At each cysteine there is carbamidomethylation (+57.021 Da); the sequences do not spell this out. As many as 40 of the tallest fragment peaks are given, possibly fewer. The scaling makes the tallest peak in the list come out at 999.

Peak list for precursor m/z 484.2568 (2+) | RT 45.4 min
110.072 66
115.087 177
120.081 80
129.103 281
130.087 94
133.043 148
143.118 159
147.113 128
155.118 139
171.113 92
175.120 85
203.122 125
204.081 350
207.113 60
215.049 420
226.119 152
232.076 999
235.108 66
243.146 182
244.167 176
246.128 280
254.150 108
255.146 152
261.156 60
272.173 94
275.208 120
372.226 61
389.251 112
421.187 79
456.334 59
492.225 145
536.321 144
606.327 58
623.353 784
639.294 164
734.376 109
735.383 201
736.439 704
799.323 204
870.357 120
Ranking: {"ACISFNKK": "99%"}
Modified residues: only the fixed ones | Molecular formula: C42H70N12O12S | Mass error: +3.5 ppm | Intensity explained: 56% | Backbone bonds with an ion: 6 of 7 | Protein: RNA polymerase-associated protein CTR9 homolog (CTR9, Q6PD62) | Protein positions: 170-177 | Order not fixed by the main ion series: A1-C2
Assignments: y1 at 147.113; y2 at 275.208; y3 at 389.251; y4 at 536.321; y5 at 623.353; y6 at 736.439; b2 at 232.076; y1-H2O at 129.103; y1-NH3 at 130.087; y3-NH3 at 372.226; y5-NH3 at 606.327; a2 at 204.081; internal SF-CO at 207.113; internal SF at 235.108; internal NK at 243.146; imm. F at 120.081; imm. C(cam) at 133.043
Further peaks fit a co-eluting peptide: VACFACGGK/2 at m/z 485.22, with b2 at 171.113; y3 at 261.156; y4 at 421.187; y5 at 492.225; y6 at 639.294; y7 at 799.323; y8 at 870.357

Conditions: The sample was prepared from Homo sapiens. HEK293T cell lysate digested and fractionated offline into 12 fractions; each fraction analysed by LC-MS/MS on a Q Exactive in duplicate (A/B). The sample: strain: HEK293T; material: cells; method: Q Exactive, data-dependent MS/MS. enzyme=trypsin. The fragmentation method was HCD.